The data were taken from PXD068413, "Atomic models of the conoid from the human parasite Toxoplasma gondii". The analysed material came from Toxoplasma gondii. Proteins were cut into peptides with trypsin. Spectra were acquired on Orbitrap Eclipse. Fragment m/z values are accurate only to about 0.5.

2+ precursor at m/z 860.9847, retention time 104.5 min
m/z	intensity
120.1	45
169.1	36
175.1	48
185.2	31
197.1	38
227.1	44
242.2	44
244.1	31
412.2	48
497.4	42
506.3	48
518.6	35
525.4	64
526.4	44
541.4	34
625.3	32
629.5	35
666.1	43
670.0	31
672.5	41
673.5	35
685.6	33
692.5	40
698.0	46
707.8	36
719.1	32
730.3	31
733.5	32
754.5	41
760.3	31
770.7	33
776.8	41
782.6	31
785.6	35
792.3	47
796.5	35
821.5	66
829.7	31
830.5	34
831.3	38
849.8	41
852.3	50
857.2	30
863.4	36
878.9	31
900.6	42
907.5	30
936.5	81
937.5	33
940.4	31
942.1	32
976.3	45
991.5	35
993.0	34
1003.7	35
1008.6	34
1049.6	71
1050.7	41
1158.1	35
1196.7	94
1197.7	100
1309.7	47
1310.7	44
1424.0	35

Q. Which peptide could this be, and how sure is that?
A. KGLLLFIDEADAFLR
Reliability: very high

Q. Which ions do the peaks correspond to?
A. 120.1 = immonium F, 175.1 = y1, 412.2 = b4, 506.3 = y4, 525.4 = b5 or y9^2+, 672.5 = b6, 692.5 = y6, 785.6 = b7, 821.5 = y7, 852.3 = precursor-18^2+, 900.6 = b8, 936.5 = y8, 937.5 = y8 iso1, 1049.6 = y9, 1050.7 = y9 iso1, 1196.7 = y10, 1197.7 = b11-18, 1309.7 = y11, 1310.7 = y11 iso1

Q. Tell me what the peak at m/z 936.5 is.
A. The signal at m/z 936.5 is annotated y8: the last 8 residues (DEADAFLR), charge 1+.